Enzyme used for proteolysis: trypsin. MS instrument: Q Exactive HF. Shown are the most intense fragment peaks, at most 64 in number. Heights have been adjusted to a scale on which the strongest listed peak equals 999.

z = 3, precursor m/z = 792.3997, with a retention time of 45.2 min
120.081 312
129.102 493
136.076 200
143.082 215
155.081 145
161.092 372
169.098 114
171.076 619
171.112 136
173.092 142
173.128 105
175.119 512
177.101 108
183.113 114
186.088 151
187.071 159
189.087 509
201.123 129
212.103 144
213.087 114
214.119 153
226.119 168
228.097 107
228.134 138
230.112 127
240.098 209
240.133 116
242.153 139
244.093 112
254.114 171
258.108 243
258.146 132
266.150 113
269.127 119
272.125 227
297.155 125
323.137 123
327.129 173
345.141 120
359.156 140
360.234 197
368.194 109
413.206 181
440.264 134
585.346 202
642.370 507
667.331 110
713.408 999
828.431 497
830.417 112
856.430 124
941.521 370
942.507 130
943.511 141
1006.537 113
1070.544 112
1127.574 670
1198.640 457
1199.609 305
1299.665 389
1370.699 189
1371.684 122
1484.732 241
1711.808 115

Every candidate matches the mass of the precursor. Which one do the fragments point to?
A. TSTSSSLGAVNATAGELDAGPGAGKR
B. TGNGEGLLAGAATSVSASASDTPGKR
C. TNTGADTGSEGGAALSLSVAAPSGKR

A fits best. Totals of matched b and y ions: 15 for A, 3 for B and 2 for C.

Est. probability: 99%
Ion assignments: int. GP (155.081) | a2 (161.092) | b2-H2O (171.076) | int. LG (171.112) | int. AT (173.092) | int. SL-CO (173.128) | y1 (175.119) | int. SL-H2O (183.113) | int. NA (186.088) | int. GE (187.071) | b2 (189.087) | int. SL (201.123) | int. GPG (212.103) | int. VN (214.119) | int. AGP (226.119) | int. GAV (228.134) | int. TAG (230.112) | int. AGE-H2O (240.098) | int. SLG-H2O (240.133) | int. DAG (244.093) | int. AGE (258.108) | int. SLG (258.146) | b3-H2O (272.125) | b4-H2O (359.156) | y3 (360.234) | y6 (585.346) | y7 (642.370) | y8 (713.408) | y9 (828.431) | y19 2+ (856.430) | y10 (941.521) | y11 (1070.544) | y12 (1127.574) | y13 (1198.640) | y14 (1299.665) | y15 (1370.699) | y16 (1484.732)